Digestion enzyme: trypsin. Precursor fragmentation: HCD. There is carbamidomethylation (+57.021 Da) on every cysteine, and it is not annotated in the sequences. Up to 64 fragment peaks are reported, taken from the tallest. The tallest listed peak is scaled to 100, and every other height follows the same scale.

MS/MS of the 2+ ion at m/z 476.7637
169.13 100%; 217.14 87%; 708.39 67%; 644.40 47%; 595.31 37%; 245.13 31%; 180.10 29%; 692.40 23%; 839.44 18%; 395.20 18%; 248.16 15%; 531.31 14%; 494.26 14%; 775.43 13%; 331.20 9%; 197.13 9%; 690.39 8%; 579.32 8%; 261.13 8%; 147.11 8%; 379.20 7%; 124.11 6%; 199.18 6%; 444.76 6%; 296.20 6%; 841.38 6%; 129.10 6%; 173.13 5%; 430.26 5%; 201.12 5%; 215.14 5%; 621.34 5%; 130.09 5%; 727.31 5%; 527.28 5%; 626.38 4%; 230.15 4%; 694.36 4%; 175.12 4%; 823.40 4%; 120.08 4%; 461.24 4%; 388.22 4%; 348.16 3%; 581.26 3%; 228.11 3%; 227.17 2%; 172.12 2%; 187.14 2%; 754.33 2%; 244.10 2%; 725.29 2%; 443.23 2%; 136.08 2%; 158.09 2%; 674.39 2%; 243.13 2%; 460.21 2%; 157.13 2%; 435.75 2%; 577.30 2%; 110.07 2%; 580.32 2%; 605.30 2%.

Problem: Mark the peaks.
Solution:
  147.11 y1+
  248.16 y2+
  395.20 y3+
  494.26 y4+
  595.31 y5+
  708.39 y6+
  839.44 y7+
  245.13 b2+
  129.10 y1-H2O+
  130.09 y1-NH3+
  230.15 y2-H2O+
  331.20 y3-CH4SO+
  430.26 y4-CH4SO+
  531.31 y5-CH4SO+
  577.30 y5-H2O+
  644.40 y6-CH4SO+
  690.39 y6-H2O+
  775.43 y7-CH4SO+
  217.14 a2+
  444.76 prec-CH4SO++
  173.13 internal-TV-CO
  187.14 internal-LT-CO
  197.13 internal-LT-H2O
  201.12 internal-TV
  215.14 internal-LT
  348.16 internal-TVM[Oxidation]
  461.24 internal-LTVM[Oxidation]

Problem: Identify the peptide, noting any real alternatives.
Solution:
1. LMLTVM[Oxidation]TK [0.99]

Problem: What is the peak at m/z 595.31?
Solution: m/z 595.31: y5+, the last 5 residues (TVMTK), charge 1+.